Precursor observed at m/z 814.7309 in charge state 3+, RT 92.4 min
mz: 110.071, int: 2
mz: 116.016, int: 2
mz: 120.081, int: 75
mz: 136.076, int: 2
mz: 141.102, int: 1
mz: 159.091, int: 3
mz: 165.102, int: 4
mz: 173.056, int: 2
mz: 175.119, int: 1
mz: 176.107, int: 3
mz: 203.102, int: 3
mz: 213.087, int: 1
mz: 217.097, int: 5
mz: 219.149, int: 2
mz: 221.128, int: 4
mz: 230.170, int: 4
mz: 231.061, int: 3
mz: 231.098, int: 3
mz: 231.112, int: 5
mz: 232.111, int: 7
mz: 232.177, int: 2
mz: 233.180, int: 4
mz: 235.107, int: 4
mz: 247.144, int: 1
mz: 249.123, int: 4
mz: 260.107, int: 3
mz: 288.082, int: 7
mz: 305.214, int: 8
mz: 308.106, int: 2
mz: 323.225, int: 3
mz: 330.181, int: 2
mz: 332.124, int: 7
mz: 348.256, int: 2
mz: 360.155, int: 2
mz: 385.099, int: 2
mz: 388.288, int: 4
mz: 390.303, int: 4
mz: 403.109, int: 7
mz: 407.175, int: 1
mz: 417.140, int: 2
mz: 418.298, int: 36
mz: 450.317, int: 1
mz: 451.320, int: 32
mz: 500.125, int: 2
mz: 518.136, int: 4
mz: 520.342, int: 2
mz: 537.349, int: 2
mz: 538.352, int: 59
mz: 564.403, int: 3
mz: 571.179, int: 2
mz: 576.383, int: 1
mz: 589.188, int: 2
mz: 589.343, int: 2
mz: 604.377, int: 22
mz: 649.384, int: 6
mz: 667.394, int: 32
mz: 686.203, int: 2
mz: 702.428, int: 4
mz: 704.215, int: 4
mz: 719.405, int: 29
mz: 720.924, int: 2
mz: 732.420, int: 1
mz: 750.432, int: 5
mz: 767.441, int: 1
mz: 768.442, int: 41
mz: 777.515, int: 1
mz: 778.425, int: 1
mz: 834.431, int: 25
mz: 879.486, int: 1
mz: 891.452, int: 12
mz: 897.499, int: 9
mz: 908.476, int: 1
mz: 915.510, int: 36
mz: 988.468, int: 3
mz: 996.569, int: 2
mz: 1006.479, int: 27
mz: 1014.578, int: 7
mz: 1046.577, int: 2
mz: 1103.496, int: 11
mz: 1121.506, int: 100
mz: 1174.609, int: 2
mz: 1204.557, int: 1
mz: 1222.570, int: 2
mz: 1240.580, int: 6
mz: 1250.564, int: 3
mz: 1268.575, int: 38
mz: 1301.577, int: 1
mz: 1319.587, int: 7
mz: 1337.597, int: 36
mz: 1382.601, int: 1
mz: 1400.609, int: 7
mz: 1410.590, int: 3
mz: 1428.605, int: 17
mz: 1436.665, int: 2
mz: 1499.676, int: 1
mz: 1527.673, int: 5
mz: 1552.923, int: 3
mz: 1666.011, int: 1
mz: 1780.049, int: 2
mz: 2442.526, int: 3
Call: (tmtpro)-IWDDGDDFC(cam)VFTESK(tmtpro)
How sure: 0.99
Molecular formula: C97[13C]14H162N20[15N]4O35S
Error: +0.1 ppm
Cleavages seen: 14 of 14
Protein: RNA helicase (Dhx57, A0A0G2JZH9)
Taxon: Rattus norvegicus
Measured neutral mass: 2441.171 Da
Peak labels: 120.081 F immonium, 159.091 W immonium, 173.056 internal-DG, 203.102 internal-TE-CO, 213.087 internal-TE-H2O, 219.149 internal-VF-CO, 221.128 internal-FT-CO, 231.061 internal-DD, 231.098 internal-TE, 231.112 internal-FT-H2O, 232.111 internal-C(cam)V-CO, 247.144 internal-VF, 249.123 internal-FT, 260.107 internal-C(cam)V, 288.082 internal-DDG, 305.214 tag ion, 308.106 internal-FC(cam), 390.303 a1, 403.109 internal-DDGD, 407.175 internal-FC(cam)V, 417.140 internal-WDD, 418.298 b1, 451.320 y1, 520.342 y2-H2O, 538.352 y2, 576.383 a2, 604.377 b2, 649.384 y3-H2O, 667.394 y3, 719.405 b3, 750.432 y4-H2O, 768.442 y4, 834.431 b4, 891.452 b5, 897.499 y5-H2O, 915.510 y5, 988.468 b6-H2O, 996.569 y6-H2O, 1006.479 b6, 1014.578 y6, 1103.496 b7-H2O, 1121.506 b7, 1174.609 y7, 1240.580 a8, 1250.564 b8-H2O, 1268.575 b8, 1400.609 a9, 1410.590 b9-H2O, 1428.605 b9, 1499.676 a10, 1527.673 b10

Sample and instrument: Organism: Rattus norvegicus. Sample details: material: hippocampus; time: aged (70 weeks old at start); tmt mix: ethanol gavage and water gavage rats; fraction: 21. The proteins had been digested by trypsin. Spectra were acquired on Q Exactive HF.